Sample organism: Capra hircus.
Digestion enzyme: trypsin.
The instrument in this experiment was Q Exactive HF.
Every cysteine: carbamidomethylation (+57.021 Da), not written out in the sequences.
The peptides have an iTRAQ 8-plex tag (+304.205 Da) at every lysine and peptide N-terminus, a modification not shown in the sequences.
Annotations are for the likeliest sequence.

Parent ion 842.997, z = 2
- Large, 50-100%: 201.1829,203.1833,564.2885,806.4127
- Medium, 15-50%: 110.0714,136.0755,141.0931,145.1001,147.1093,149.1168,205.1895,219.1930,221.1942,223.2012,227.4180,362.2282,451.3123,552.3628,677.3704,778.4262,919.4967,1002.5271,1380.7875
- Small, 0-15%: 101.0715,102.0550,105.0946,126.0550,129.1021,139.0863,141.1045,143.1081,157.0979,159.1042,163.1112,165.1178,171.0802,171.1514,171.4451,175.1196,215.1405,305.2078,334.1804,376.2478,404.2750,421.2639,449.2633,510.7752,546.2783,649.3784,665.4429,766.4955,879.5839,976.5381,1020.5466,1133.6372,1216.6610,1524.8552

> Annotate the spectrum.
b5 (806.4127), b3 (564.2885), b4 (677.3704), b6 (919.4967), y1 (451.3123), b1 (362.2282), b7-18 (1002.5271), y2 (552.3628), b7 (1020.5466), y4 (766.4955), cleaved tag (305.2078), b2 (449.2633), a2 (421.2639), y5 (879.5839), b8 (1133.6372), E immonium (102.0550), y3 (665.4429), b3-18 (546.2783), a4 (649.3784), b9-18 (1216.6610)

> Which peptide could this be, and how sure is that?
GSDLEITLTK (prob. 0.99)

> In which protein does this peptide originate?
Isoleucine--tRNA ligase, cytoplasmic (A0A8C2PM83), residues 1087 to 1096; the same sequence is also encoded elsewhere (other genes: 10).

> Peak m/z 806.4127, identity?
m/z 806.4127: b5, the first 5 residues (GSDLE), charge 1+.

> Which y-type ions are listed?
y1, y2, y3, y4 and y5.

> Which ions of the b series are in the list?
b1, b2, b3, b4, b5, b6, b7 and b8.